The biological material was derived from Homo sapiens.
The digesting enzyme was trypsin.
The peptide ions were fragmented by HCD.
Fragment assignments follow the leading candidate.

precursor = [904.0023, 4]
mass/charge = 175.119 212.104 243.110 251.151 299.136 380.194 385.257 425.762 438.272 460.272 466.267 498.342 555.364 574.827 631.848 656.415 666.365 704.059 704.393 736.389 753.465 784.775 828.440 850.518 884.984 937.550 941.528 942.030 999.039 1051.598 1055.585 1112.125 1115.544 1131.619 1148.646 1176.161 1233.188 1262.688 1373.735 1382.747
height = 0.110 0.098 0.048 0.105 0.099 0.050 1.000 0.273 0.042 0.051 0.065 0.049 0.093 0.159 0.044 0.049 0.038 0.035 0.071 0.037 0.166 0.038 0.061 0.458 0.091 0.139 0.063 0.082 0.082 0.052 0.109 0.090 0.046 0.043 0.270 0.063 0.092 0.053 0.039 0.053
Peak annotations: 175.119 is y1; 385.257 is y3; 498.342 is y4; 555.364 is y5; 656.415 is y6; 753.465 is y7; 850.518 is y8; 425.762 is y8(2+); 937.550 is y9; 1051.598 is y10; 1148.646 is y11; 574.827 is y11(2+); 1262.688 is y12; 631.848 is y12(2+); 251.151 is b2; 380.194 is b3; 1115.544 is b9; 736.389 is b12(2+); 828.440 is b14(2+); 884.984 is b15(2+); 941.528 is b16(2+); 999.039 is b17(2+); 666.365 is b17(3+); 1055.585 is b18(2+); 704.059 is b18(3+); 1112.125 is b19(2+); 1176.161 is b20(2+); 1233.188 is b21(2+); 460.272 is y9-H2O(2+); 1131.619 is y11-NH3; 212.104 is internal NP; 243.110 is internal QN; 299.136 is internal PNS; 466.267 is internal PPTGI; 704.393 is b18(3+) 13C; 942.030 is b16(2+) 13C
Proposed sequence: IHELQEHIDDKIALLLDLLQNPNSPPTGIPLR (99%)
PTMs: none
Formula: C162H266N44O49
Mass error: +3.5 ppm
Explained intensity: 96%
Bond coverage: 21 of 31
Protein match: ATPase PAAT (PAAT, Q9H8K7)
Location: 401-432
Taxon: Homo sapiens
Precursor neutral mass: 3611.980 Da